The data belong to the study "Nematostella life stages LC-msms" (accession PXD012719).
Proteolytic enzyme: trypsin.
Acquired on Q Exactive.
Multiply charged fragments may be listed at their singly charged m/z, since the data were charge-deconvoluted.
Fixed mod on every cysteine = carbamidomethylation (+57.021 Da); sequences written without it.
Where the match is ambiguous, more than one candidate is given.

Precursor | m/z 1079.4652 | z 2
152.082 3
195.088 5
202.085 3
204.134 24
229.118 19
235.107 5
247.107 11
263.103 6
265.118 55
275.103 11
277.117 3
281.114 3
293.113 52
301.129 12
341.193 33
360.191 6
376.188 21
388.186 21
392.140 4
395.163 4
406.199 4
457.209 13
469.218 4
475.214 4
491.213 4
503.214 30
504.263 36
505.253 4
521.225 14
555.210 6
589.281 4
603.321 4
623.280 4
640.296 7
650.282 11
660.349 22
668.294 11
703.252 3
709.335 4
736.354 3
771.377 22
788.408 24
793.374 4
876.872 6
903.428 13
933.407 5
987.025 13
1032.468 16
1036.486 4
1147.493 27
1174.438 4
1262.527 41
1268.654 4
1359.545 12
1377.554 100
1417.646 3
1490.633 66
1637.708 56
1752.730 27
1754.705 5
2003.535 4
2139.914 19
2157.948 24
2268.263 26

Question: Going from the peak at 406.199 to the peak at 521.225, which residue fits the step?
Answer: Measured gap 115.026 versus residue mass 115.027: a match to aspartate (D).

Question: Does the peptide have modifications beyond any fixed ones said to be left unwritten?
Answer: None.

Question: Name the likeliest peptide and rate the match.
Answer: EYLDFLDDDEDQGVYHGK
Assignment confidence: 0.99

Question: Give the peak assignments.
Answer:
195.09 → HG internal
204.13 → y2
229.12 → LD internal
235.11 → DF-CO internal
263.10 → DF internal
265.12 → a2
275.10 → b2-H2O
293.11 → b2
301.13 → YH internal
341.19 → y3
376.19 → LDF internal
388.19 → b3-H2O
406.20 → b3
491.21 → DFLD internal
503.21 → b4-H2O
504.26 → y4
521.23 → b4
603.32 → y5
640.30 → a5
650.28 → b5-H2O
660.35 → y6
668.29 → b5
771.38 → y7-NH3
788.41 → y7
876.87 → y15^2
903.43 → y8
933.41 → y16^2
1032.47 → y9
1147.49 → y10
1262.53 → y11
1359.55 → y12-H2O
1377.55 → y12
1490.63 → y13
1637.71 → y14
1752.73 → y15